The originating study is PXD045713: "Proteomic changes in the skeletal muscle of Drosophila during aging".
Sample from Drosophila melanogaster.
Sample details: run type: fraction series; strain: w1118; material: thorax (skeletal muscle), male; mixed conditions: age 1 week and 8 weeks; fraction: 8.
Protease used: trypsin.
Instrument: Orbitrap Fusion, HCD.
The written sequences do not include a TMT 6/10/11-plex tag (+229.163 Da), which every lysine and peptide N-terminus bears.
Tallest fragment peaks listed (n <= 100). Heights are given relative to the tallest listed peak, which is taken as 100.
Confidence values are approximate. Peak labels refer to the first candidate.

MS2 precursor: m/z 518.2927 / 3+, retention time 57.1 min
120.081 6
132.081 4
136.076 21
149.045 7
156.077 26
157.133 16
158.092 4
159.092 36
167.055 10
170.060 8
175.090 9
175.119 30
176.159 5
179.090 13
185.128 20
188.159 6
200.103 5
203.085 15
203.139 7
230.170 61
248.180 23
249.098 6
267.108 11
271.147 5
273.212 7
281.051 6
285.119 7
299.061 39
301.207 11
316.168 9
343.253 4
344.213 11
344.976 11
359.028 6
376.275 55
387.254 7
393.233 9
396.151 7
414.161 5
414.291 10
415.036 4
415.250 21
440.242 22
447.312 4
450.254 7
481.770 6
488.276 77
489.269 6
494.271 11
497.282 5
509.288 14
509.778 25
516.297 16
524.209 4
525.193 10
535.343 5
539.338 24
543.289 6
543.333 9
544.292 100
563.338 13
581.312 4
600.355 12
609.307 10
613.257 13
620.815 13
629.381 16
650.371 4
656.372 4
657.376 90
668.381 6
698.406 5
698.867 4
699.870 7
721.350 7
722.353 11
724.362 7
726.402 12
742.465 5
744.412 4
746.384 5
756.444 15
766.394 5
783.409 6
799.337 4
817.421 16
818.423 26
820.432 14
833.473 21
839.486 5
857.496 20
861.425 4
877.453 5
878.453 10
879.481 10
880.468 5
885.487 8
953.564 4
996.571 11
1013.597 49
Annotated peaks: 376.275: y1 | 539.338: y2 | 668.381: y3 | 783.409: y4 | 301.207: b1 | 414.291: b2 | 543.333: b3 | 600.355: b4 | 657.376: b5 | 885.487: b7 | 650.371: y3-H2O | 273.212: a1 | 629.381: a5 | 857.496: a7 | 136.076: imm Y | 230.170: tag ion
Proposed sequence: AIEGGLDEYK
Reliability: 99%
Also possible: none in contention
Modified residues: only the fixed ones
Monoisotopic mass: 1551.8550 Da
Precursor error: +0.8 ppm
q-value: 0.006
Precursor neutral mass: 1551.856 Da
Stretches of unproven order: none